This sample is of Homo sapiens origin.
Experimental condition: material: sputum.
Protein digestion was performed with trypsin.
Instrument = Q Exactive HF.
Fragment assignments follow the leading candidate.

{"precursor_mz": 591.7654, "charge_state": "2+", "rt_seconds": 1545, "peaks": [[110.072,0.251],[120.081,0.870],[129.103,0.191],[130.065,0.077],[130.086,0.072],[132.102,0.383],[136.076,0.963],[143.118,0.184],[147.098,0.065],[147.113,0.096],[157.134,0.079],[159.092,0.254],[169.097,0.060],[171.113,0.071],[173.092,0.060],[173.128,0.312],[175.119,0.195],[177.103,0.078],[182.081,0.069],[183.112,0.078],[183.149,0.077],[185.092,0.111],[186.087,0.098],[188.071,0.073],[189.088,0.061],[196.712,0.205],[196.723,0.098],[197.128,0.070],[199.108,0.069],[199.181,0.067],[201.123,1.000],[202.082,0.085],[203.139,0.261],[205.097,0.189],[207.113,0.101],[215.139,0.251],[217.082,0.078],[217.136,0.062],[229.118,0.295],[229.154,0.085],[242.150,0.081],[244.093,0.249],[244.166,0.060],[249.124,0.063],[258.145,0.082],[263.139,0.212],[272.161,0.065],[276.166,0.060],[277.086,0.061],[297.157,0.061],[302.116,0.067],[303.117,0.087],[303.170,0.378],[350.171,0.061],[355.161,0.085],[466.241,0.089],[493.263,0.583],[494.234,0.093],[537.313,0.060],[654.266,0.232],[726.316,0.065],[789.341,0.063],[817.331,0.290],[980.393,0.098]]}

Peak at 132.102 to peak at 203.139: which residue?
With a residue mass of 71.037, alanine (A) matches the gap of 71.037.

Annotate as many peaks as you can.
110.072 immonium H
132.102 y1
136.076 immonium Y
201.123 a2
203.139 y2
229.118 b2
242.150 internal LAG
272.161 a3
466.241 a5
494.234 b5
654.266 b6
817.331 b7
980.393 b8

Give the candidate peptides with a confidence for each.
DLAGHC[+57.0215]YYAL
How sure: secure